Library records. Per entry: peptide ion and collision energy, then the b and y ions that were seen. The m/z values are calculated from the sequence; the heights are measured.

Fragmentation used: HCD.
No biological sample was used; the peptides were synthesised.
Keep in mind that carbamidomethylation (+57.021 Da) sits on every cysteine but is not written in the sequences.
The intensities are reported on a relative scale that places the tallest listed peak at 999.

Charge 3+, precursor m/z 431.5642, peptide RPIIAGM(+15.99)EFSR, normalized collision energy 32
175.119  220 y1
205.113  20 y3^2
240.668  10 b4^2
254.161  120 b2
262.151  340 y2
276.187  70 b5^2
304.698  90 b6^2
343.152  50 y5^2
367.245  849 b3
371.663  10 y6^2
378.215  20 b7^2
409.219  619 y3
480.329  729 b4
538.262  859 y4
551.366  250 b5
608.388  999 b6
685.297  70 y5
742.319  160 y6
755.423  80 b7
813.356  100 y7
884.466  20 b8

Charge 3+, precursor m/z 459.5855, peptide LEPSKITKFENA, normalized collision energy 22
243.134  300 b2
475.769  10 y8^2
519.285  10 y9^2
567.811  999 y10^2
632.333  30 y11^2
709.352  10 y6

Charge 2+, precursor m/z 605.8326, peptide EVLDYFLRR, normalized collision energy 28
175.119  200 y1
229.118  160 b2
331.220  20 y2
342.202  10 b3
377.722  999 y5^2
435.235  50 y6^2
444.304  10 y3
457.229  40 b4
491.777  120 y7^2
541.311  210 y8^2
591.373  30 y4
754.436  50 y5
869.463  40 y6
982.547  30 y7
1036.546  100 b8

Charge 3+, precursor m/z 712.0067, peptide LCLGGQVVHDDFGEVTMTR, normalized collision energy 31
175.119  240 y1
274.122  999 b2
276.167  70 y2
387.206  30 b3
407.207  50 y3
508.255  160 y4
607.323  200 y5
654.288  519 y11^2
703.822  220 y12^2
753.356  100 y13^2
793.387  220 y7
845.896  210 y15^2
874.407  789 y16^2
930.949  839 y17^2
940.456  280 y8
1010.964  200 y18^2
1055.483  280 y9
1079.530  30 b10
1170.510  509 y10
1307.568  689 y11
1406.637  340 y12
1505.705  60 y13

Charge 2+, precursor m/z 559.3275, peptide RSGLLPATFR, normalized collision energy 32
175.119  999 y1
244.140  60 b2
322.187  60 y2
414.246  80 b4
472.272  40 b9^2
527.330  579 b5
591.325  350 y5
695.420  250 b7
704.409  110 y6
796.468  300 b8
817.493  40 y7
874.515  210 y8
943.536  320 b9
961.547  509 y9

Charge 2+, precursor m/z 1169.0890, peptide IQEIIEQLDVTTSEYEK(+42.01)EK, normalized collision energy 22
242.150  80 b2
276.155  60 y2
371.193  290 b3
446.261  100 y3
484.277  480 b4
575.304  90 y4
597.361  310 b5
726.403  240 b6
738.367  90 y5
854.462  420 b7
867.409  100 y6
954.441  330 y7
967.546  370 b8
1055.489  410 y8
1082.573  220 b9
1156.537  999 y9
1181.641  470 b10
1255.605  300 y10
1282.689  70 b11
1370.632  749 y11
1483.716  390 y12
1611.775  280 y13
1740.817  260 y14
1853.901  80 y15

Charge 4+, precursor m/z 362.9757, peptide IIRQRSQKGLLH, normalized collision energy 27
156.077  829 y1
191.626  50 y3^2
220.137  60 y4^2
223.150  10 b5^3
227.175  20 b2
269.161  380 y2
284.184  30 y5^2
334.222  50 b5^2
337.545  40 b8^3
356.553  170 b9^3
377.738  70 b6^2
382.245  120 y3
394.247  50 b10^3
408.242  120 y10^3
431.942  60 b11^3
439.266  500 y4
441.767  509 b7^2
445.937  999 y11^3
469.780  20 y8^2
505.815  569 b8^2
533.809  30 y9^2
534.325  150 b9^2
567.361  20 y5
590.867  300 b10^2

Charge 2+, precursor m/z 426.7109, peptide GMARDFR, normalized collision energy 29
175.119  270 y1
189.069  190 b2
260.106  20 b3
297.161  30 y4^2
322.187  999 y2
332.680  70 y5^2
398.200  50 y6^2
416.207  80 b4
437.214  170 y3
531.234  889 b5
664.353  10 y5
678.303  100 b6

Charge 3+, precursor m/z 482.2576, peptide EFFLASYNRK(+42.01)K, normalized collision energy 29
147.113  20 y1
277.118  40 b2
317.218  10 y2
375.716  80 y5^2
419.233  340 y6^2
454.751  999 y7^2
473.319  10 y3
511.293  569 y8^2
584.827  370 y9^2
587.362  70 y4
658.362  30 y10^2
750.426  70 y5
837.458  110 y6
908.495  120 y7

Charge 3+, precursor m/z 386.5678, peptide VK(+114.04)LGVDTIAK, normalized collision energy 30
147.113  569 y1
216.644  70 y4^2
218.150  999 y2
331.234  380 y3
342.214  200 b2
408.745  30 y8^2
432.282  430 y4
455.298  150 b3
512.319  430 b4
547.309  959 y5
611.388  100 b5
646.377  130 y6
703.398  490 y7
726.414  60 b6
816.483  210 y8

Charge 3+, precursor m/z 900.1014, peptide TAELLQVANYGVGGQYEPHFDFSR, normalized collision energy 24
173.092  180 b2
175.119  40 y1
262.151  30 y2
302.135  430 b3
404.690  10 y6^2
409.219  90 y3
415.219  420 b4
453.217  80 y7^2
517.738  10 y8^2
524.246  80 y4
528.303  260 b5
599.270  30 y9^2
656.361  170 b6
671.315  60 y5
691.810  80 y11^2
720.321  270 y12^2
755.430  200 b7
769.855  80 y13^2
798.365  380 y14^2
808.374  20 y6
826.467  60 b8
879.897  230 y15^2
905.426  410 y7
936.919  370 y16^2
940.510  30 b9
972.437  999 y17^2
1021.971  559 y18^2
1034.469  80 y8
1086.001  599 y19^2
1103.573  80 b10
1142.543  310 y20^2
1160.595  20 b11
1197.532  80 y9
1199.085  90 y21^2
1259.663  20 b12
1263.606  60 y22^2
1325.591  10 y10
1382.612  20 y11
1439.634  130 y12
1538.702  20 y13
1595.724  50 y14

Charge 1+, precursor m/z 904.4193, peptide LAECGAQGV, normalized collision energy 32
118.086  177 y1
175.108  48 y2
185.128  870 b2
303.166  709 y3
314.171  741 b3
431.225  113 y5
474.202  483 b4
531.223  564 b5
591.255  483 y6
602.260  999 b6
720.298  145 y7
730.319  516 b7
787.340  210 b8
791.335  48 y8